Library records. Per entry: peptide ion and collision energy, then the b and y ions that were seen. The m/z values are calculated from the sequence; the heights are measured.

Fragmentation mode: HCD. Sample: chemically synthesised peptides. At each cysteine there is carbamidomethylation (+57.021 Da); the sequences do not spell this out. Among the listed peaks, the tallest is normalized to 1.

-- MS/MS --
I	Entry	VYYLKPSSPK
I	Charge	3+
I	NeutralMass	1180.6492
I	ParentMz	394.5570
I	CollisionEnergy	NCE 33
m/e | RelativeIntensity | Annotation
---: | ---: | ---:
147.113 | 0.15 | y1
244.166 | 0.39 | y2
258.145 | 0.06 | y5²⁺
263.139 | 0.11 | b2
322.192 | 0.08 | y6²⁺
331.198 | 0.15 | y3
378.734 | 0.02 | y7²⁺
418.230 | 0.07 | y4
426.202 | 0.02 | b3
460.266 | 0.15 | y8²⁺
515.282 | 1.00 | y5
541.798 | 0.03 | y9²⁺
643.377 | 0.36 | y6
756.461 | 0.29 | y7
919.525 | 0.03 | y8

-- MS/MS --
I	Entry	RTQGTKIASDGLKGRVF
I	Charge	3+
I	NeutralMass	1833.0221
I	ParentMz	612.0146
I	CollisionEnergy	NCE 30
m/e | RelativeIntensity | Annotation
---: | ---: | ---:
166.086 | 0.86 | y1
388.742 | 1.00 | y7²⁺
393.235 | 0.43 | b7²⁺
428.754 | 0.43 | b8²⁺
446.256 | 0.14 | y8²⁺
478.277 | 0.71 | y4
489.772 | 0.43 | y9²⁺
525.291 | 0.43 | y10²⁺
529.783 | 0.71 | b10²⁺
544.284 | 0.57 | b5
581.833 | 0.29 | y11²⁺
672.379 | 0.57 | b6
678.883 | 0.29 | b13²⁺
776.478 | 0.86 | y7
785.463 | 0.14 | b7
856.500 | 0.14 | b8
891.505 | 0.43 | y8
978.537 | 0.71 | y9
1049.574 | 0.57 | y10
1058.559 | 0.29 | b10

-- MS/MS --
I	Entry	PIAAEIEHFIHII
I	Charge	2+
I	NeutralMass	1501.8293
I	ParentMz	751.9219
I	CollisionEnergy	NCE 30
m/e | RelativeIntensity | Annotation
---: | ---: | ---:
211.144 | 0.45 | b2
245.186 | 0.09 | y2
282.181 | 0.32 | b3
353.218 | 0.15 | b4
382.245 | 0.24 | y3
482.261 | 0.20 | b5
595.345 | 0.08 | b6
629.833 | 1.00 | b11²⁺
646.854 | 0.21 | y11²⁺
686.375 | 0.15 | b12²⁺
703.396 | 0.10 | y12²⁺
779.456 | 0.13 | y6
861.446 | 0.07 | b8
908.499 | 0.16 | y7
1008.515 | 0.17 | b9
1021.583 | 0.10 | y8
1121.599 | 0.31 | b10
1150.625 | 0.12 | y9
1221.663 | 0.11 | y10
1258.658 | 0.09 | b11
1292.700 | 0.24 | y11

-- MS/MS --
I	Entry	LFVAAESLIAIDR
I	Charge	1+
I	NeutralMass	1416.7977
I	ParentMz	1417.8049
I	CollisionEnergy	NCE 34
m/e | RelativeIntensity | Annotation
---: | ---: | ---:
175.119 | 1.00 | y1
261.160 | 0.16 | b2
360.228 | 0.14 | b3
403.230 | 0.12 | y3
431.265 | 0.08 | b4
474.267 | 0.16 | y4
502.302 | 0.09 | b5
587.351 | 0.06 | y5
631.345 | 0.13 | b6
718.377 | 0.13 | b7
787.467 | 0.37 | y7
831.461 | 0.16 | b8
916.510 | 0.07 | y8
944.545 | 0.06 | b9
1058.584 | 0.06 | y10

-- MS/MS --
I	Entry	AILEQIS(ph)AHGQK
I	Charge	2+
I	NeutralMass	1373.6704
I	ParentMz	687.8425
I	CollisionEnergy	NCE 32
m/e | RelativeIntensity | Annotation
---: | ---: | ---:
147.113 | 0.28 | y1
185.128 | 1.00 | b2
298.213 | 0.48 | b3
332.193 | 0.20 | y3
427.255 | 0.14 | b4
469.252 | 0.25 | y4
540.289 | 0.16 | y5
555.314 | 0.13 | b5
595.782 | 0.11 | y10²⁺
707.287 | 0.28 | y6
820.371 | 0.10 | y7
1077.472 | 0.13 | y9
1190.557 | 0.12 | y10

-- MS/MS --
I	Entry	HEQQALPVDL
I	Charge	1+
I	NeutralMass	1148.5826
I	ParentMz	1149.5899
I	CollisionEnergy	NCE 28
m/e | RelativeIntensity | Annotation
---: | ---: | ---:
267.109 | 0.05 | b2
395.167 | 0.04 | b3
443.250 | 0.07 | y4
523.226 | 0.13 | b4
556.334 | 0.02 | y5
594.263 | 0.34 | b5
707.347 | 1.00 | b6
804.400 | 0.02 | b7
883.488 | 0.02 | y8
903.468 | 0.11 | b8
1018.495 | 0.15 | b9

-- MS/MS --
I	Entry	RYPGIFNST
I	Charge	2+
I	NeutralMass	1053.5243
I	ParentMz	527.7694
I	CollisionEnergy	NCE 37
m/e | RelativeIntensity | Annotation
---: | ---: | ---:
120.066 | 0.33 | y1
207.098 | 0.17 | y2
320.172 | 0.19 | b2
468.240 | 0.02 | b8²⁺
474.246 | 0.42 | b4
587.330 | 1.00 | b5
734.398 | 0.49 | b6
848.441 | 0.42 | b7
935.473 | 0.03 | b8

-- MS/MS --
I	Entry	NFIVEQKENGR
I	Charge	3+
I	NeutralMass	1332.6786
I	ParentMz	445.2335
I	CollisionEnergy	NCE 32
m/e | RelativeIntensity | Annotation
---: | ---: | ---:
175.119 | 0.06 | y1
232.140 | 0.07 | y2
262.119 | 0.17 | b2
346.183 | 0.27 | y3
375.203 | 0.08 | b3
430.715 | 0.24 | y7²⁺
475.226 | 0.50 | y4
480.249 | 1.00 | y8²⁺
536.791 | 0.30 | y9²⁺
603.314 | 0.37 | b5
610.325 | 0.05 | y10²⁺
731.379 | 0.30 | y6
860.422 | 0.37 | y7
959.490 | 0.10 | y8

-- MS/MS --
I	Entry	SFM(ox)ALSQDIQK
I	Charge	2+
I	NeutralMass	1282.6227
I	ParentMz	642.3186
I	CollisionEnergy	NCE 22
m/e | RelativeIntensity | Annotation
---: | ---: | ---:
147.113 | 0.16 | y1
235.108 | 0.14 | b2
275.171 | 0.15 | y2
382.143 | 0.23 | b3
388.255 | 0.06 | y3
453.180 | 0.41 | b4
503.282 | 0.14 | y4
525.268 | 0.93 | y9²⁺
566.264 | 0.35 | b5
598.803 | 0.08 | y10²⁺
631.341 | 0.21 | y5
653.296 | 0.09 | b6
718.373 | 1.00 | y6
781.355 | 0.03 | b7
831.457 | 0.36 | y7
896.382 | 0.04 | b8
902.494 | 0.52 | y8
1009.466 | 0.06 | b9
1049.530 | 0.22 | y9
1137.525 | 0.07 | b10

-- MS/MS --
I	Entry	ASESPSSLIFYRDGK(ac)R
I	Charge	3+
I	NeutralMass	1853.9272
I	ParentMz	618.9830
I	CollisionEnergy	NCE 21
m/e | RelativeIntensity | Annotation
---: | ---: | ---:
159.076 | 0.11 | b2
288.119 | 0.04 | b3
375.151 | 0.10 | b4
492.257 | 0.03 | y7²⁺
517.273 | 0.02 | y4
548.799 | 0.03 | y8²⁺
605.341 | 0.02 | y9²⁺
648.857 | 0.03 | y10²⁺
692.373 | 0.07 | y11²⁺
740.899 | 1.00 | y12²⁺
784.415 | 0.63 | y13²⁺
848.936 | 0.48 | y14²⁺
892.452 | 0.08 | y15²⁺

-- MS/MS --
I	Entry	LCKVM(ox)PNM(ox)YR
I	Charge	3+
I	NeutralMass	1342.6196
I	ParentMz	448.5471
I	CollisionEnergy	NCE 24
m/e | RelativeIntensity | Annotation
---: | ---: | ---:
175.119 | 0.03 | y1
274.122 | 0.07 | b2
324.664 | 0.04 | b5²⁺
338.182 | 0.04 | y2
348.660 | 0.09 | y5²⁺
430.212 | 0.01 | b7²⁺
485.218 | 0.05 | y3
535.760 | 0.28 | y8²⁺
599.261 | 0.03 | y4
615.775 | 1.00 | y9²⁺
648.321 | 0.04 | b5
696.313 | 0.20 | y5
843.349 | 0.04 | y6
942.417 | 0.04 | y7

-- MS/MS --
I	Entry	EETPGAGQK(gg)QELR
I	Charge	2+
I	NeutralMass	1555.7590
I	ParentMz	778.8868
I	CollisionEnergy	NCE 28
m/e | RelativeIntensity | Annotation
---: | ---: | ---:
175.119 | 0.03 | y1
259.092 | 0.05 | b2
288.203 | 0.03 | y2
360.140 | 0.03 | b3
417.246 | 0.02 | y3
522.283 | 0.02 | y8²⁺
545.304 | 0.03 | y4
550.794 | 0.02 | y9²⁺
585.251 | 0.01 | b6
599.320 | 1.00 | y10²⁺
649.844 | 0.26 | y11²⁺
787.442 | 0.03 | y5
915.501 | 0.02 | y6
972.522 | 0.14 | y7
1043.559 | 0.03 | y8
1100.581 | 0.05 | y9
1197.633 | 0.19 | y10
1298.681 | 0.02 | y11

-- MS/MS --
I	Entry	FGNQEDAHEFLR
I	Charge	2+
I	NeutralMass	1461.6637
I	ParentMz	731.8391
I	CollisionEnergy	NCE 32
m/e | RelativeIntensity | Annotation
---: | ---: | ---:
175.119 | 0.49 | y1
205.097 | 0.29 | b2
288.203 | 0.21 | y2
319.140 | 0.34 | b3
386.709 | 0.07 | y6²⁺
435.271 | 0.59 | y3
444.222 | 0.06 | y7²⁺
447.199 | 0.14 | b4
508.743 | 0.04 | y8²⁺
564.314 | 0.44 | y4
572.773 | 0.14 | y9²⁺
576.241 | 0.06 | b5
629.794 | 0.34 | y10²⁺
658.305 | 0.44 | y11²⁺
691.268 | 0.05 | b6
701.373 | 0.75 | y5
762.305 | 0.02 | b7
772.410 | 0.89 | y6
887.437 | 1.00 | y7
899.364 | 0.08 | b8
1016.480 | 0.86 | y8
1028.407 | 0.09 | b9
1144.538 | 0.25 | y9
1175.475 | 0.04 | b10
1258.581 | 0.06 | y10
1288.559 | 0.03 | b11
1315.603 | 0.08 | y11

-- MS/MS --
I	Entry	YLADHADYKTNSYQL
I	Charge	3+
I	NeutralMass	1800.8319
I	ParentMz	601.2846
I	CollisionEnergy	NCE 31
m/e | RelativeIntensity | Annotation
---: | ---: | ---:
132.102 | 1.00 | y1
260.160 | 0.26 | y2
277.155 | 0.64 | b2
300.642 | 0.05 | b5²⁺
336.161 | 0.03 | b6²⁺
348.192 | 0.06 | b3
463.219 | 0.07 | b4
539.254 | 0.03 | b9²⁺
589.777 | 0.05 | b10²⁺
600.278 | 0.15 | b5
624.299 | 0.05 | y5
646.799 | 0.11 | b11²⁺
670.318 | 0.09 | y11²⁺
671.315 | 0.18 | b6
690.315 | 0.33 | b12²⁺
763.350 | 0.51 | y13²⁺
771.847 | 0.24 | b13²⁺
786.342 | 0.33 | b7
819.892 | 0.07 | y14²⁺
853.441 | 0.04 | y7
949.405 | 0.35 | b8
1077.500 | 0.09 | b9
1131.532 | 0.04 | y9
1202.569 | 0.03 | y10